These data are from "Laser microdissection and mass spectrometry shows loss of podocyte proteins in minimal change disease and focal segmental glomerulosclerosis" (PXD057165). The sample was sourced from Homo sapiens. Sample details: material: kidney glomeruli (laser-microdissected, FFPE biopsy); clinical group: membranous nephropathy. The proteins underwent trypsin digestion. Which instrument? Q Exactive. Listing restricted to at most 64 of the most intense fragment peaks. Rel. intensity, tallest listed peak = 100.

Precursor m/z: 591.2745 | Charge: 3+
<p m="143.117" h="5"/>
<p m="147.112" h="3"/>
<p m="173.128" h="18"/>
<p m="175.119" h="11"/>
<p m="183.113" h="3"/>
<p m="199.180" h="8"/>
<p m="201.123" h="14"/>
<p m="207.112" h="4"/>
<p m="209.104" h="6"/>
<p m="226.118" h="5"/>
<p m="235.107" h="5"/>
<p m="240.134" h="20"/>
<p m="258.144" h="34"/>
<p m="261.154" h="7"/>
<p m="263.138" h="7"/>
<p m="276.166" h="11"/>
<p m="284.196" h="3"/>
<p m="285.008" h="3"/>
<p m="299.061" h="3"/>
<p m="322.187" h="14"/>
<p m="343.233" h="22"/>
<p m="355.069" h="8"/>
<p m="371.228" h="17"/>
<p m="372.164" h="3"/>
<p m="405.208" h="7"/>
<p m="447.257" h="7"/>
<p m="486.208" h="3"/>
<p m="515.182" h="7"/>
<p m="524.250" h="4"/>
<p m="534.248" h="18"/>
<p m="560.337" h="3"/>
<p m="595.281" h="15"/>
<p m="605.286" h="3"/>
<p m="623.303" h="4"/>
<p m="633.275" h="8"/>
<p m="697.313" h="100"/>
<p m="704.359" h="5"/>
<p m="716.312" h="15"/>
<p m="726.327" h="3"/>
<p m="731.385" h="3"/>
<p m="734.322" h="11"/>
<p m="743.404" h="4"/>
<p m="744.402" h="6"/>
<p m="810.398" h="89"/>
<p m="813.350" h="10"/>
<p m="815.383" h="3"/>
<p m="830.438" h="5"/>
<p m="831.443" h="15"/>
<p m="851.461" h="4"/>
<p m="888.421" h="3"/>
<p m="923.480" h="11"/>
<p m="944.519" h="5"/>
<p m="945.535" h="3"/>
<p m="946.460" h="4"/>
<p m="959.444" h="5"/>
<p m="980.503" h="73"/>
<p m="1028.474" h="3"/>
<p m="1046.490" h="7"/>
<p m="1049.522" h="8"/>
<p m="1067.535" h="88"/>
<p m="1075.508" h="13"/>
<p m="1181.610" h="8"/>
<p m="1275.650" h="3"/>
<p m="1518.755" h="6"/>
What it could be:
1. SLERPMSSASMASDFR (high, 90%)
Modifications: none | Formula: C72H118N22O26S2 | Theoretical neutral mass: 1770.8029 Da | Mass error: -0.7 ppm | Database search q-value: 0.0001 | Observed mass: 1770.802 Da | Order not shown by the fragments: S1-L2, E3-S8, S13-D14
Identified fragments: 173.128 (a2); 175.119 (y1); 183.113 (b2-H2O); 201.123 (b2); 322.187 (y2); 524.250 (y4); 595.281 (y5); 726.327 (y6); 813.350 (y7); 888.421 (b8); 1028.474 (b10-H2O); 1046.490 (b10)